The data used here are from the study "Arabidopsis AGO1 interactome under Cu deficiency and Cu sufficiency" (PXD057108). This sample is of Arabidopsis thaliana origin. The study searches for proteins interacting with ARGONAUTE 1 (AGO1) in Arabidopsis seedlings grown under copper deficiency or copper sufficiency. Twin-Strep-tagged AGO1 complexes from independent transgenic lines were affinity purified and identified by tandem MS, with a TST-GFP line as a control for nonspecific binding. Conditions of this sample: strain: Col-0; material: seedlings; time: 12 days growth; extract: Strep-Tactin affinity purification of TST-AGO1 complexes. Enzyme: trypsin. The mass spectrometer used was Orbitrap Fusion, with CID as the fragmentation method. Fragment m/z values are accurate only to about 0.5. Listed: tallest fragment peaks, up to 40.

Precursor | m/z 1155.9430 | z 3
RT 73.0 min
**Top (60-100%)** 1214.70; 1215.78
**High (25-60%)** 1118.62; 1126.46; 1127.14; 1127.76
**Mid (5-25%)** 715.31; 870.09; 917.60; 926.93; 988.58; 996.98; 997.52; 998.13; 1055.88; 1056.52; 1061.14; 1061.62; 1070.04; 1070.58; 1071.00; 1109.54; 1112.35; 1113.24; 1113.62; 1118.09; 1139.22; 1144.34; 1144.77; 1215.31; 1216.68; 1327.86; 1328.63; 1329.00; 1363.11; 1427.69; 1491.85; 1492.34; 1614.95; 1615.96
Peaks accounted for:
b16^2+ 870.09
y9 917.60
b17^2+ 926.93
y30^3+ 1055.88
b20-H2O^2+ 1061.14
y32^3+ 1113.24
b21^2+ or y21-H2O^2+ 1126.46
y12 1214.70
y13 1327.86
y16 1614.95
y16 isotope 1615.96
Peptide call: EGDAIKEGQVIGYLHQLGTELPVTSDVAGEVLK
ID confidence: probable, 90%
Modified residues: none; Theoretical neutral mass: 3464.8039 Da; Precursor error: +0.9 ppm; Matched intensity: 33%; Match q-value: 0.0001; Observed mass: 3464.807 Da; Order not fixed by the main ion series: G2-D3, A4-Q16, G18-E20, P22-T24, S25-K33